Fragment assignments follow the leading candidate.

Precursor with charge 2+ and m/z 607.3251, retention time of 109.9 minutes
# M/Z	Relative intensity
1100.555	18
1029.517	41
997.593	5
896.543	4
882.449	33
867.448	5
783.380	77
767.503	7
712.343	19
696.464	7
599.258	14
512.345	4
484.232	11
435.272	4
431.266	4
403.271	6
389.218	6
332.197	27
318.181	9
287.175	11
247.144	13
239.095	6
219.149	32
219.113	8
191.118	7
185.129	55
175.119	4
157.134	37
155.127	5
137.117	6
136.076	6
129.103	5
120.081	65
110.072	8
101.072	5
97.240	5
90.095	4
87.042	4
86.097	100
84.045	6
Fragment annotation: {"immonium L/I": 86.097, "immonium F": 120.081, "y1-H2O": 137.117, "y1": 155.127, "a2": 157.134, "b2": 185.129, "internal AF-CO": 191.118, "internal AF": 219.113, "internal FV-CO": 219.149, "internal FV": 247.144, "internal AFV": 318.181, "b3": 332.197, "internal AFVA": 389.218, "a4": 403.271, "b4": 431.266, "y3": 484.232, "y4": 599.258, "y5": 712.343, "y6": 783.380, "y7": 882.449, "y8": 1029.517, "y9": 1100.555}
Possible identities:
#1 IAFVAIDC[Nethylmaleimide]TK[Label:13C(6)15N(2)] (confidence 0.99)
Mods: N-ethylmaleimide on C8 and a heavy SILAC label on K10; Intensity explained: 85%; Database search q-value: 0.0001

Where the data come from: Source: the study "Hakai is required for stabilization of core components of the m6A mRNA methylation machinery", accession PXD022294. Species of origin: Drosophila melanogaster. Protease: trypsin. For these measurements the instrument was Q Exactive Plus and fragmentation was done by HCD.